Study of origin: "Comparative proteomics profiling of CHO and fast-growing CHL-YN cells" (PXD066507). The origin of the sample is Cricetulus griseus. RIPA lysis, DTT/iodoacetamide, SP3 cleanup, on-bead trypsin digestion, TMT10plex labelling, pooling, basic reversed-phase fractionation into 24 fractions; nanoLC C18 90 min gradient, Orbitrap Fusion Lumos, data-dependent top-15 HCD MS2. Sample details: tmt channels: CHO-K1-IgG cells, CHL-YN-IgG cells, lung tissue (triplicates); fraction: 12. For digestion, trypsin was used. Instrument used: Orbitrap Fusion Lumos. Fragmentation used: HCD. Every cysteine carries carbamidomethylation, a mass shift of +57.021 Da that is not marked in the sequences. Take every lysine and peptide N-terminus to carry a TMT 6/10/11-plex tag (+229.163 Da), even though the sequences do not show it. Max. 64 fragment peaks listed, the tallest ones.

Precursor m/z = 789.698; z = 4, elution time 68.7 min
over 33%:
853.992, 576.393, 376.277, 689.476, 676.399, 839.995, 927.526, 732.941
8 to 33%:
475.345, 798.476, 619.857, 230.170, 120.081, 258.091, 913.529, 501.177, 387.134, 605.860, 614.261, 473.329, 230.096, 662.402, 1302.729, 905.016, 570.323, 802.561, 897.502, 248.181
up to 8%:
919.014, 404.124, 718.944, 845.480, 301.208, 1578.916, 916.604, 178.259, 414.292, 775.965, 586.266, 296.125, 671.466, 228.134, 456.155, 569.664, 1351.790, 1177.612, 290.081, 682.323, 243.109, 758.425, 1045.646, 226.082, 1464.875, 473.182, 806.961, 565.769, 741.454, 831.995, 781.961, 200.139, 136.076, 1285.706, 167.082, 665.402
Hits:
* ALSQERPQVLLNQFPCENLLTVK (99%)
PTMs: only the fixed ones
Chemical formula: C135[13C]8H237N35[15N]2O40S
Share of listed intensity explained: 78%
Backbone bonds with an ion: 17 of 22
Source protein: Tubulin tyrosine ligase-like family, member 12 (Ttll12, G3HXU0)
Position in protein: 357-379
Observed mass: 3154.763 Da
What each peak is: 376.277 is y1, 475.345 is y2, 576.393 is y3, 689.476 is y4, 802.561 is y5, 916.604 is y6, 1045.646 is y7, 1302.729 is y9, 301.208 is b1, 414.292 is b2, 758.425 is b5, 570.323 is b8(2+), 619.857 is b9(2+), 1351.790 is b10, 676.399 is b10(2+), 1464.875 is b11, 732.941 is b11(2+), 1578.916 is b12, 853.992 is b13(2+), 927.526 is b14(2+), 1177.612 is b18(2+), 671.466 is y4-H2O, 1285.706 is y9-NH3, 897.502 is b6-NH3, 845.480 is b13-NH3(2+), 919.014 is b14-NH3(2+), 473.329 is a3, 200.139 is int. QV-CO, 228.134 is int. QV, 230.096 is int. PC-CO, 243.109 is int. NQ, 258.091 is int. PC, 290.081 is int. CE, 387.134 is int. PCE, 404.124 is int. CEN, 501.177 is int. PCEN, 614.261 is int. PCENL, 665.402 is int. PQVLLN, 120.081 is immonium F, 230.170 is cleaved tag